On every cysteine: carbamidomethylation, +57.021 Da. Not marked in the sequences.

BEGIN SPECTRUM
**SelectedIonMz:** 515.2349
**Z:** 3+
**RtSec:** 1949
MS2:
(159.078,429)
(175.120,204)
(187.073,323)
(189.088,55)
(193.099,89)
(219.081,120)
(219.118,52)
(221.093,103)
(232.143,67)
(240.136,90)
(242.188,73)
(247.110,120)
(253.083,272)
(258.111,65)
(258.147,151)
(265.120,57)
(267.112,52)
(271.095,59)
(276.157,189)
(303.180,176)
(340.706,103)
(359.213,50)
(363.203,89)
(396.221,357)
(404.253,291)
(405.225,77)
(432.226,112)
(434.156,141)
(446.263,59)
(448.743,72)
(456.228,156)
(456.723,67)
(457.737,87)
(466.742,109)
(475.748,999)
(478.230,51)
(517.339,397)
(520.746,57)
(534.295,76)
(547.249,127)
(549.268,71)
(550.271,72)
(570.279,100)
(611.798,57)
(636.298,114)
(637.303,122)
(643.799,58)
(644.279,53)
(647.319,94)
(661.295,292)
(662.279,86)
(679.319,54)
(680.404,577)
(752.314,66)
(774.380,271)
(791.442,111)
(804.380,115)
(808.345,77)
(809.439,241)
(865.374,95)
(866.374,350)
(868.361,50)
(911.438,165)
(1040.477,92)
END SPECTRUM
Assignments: 159.08 is a_2, 175.12 is y_1, 187.07 is b_2, 258.11 is b_3, 265.12 is y_4-H2O++, 303.18 is y_2, 432.23 is y_3, 456.23 is y_7++, 520.75 is y_8++, 547.25 is y_4, 570.28 is y_9++, 611.80 is y_10-CH4SO++, 643.80 is y_10++, 647.32 is y_11-CH4SO++, 661.30 is y_5, 679.32 is y_11++, 752.31 is b_7-H2O, 774.38 is y_6, 911.44 is y_7, 1040.48 is y_8
Match: GEAM[Oxidation]VEHLNDEQR (confidence 0.99)
Mods: oxidation on M4 | Calculated mass: 1542.6733 Da | Intensity explained: 31% | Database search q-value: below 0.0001 | Species: Bombyx mori | Neutral mass: 1542.683 Da | Residues whose order the peaks leave open: G1-E2

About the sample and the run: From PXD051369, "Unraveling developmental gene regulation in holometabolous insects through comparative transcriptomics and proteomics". In terms of species, the sample is from Bombyx mori. Proteolysis was carried out with trypsin. MS2 spectra: HCD, acquired on Orbitrap Exploris 480.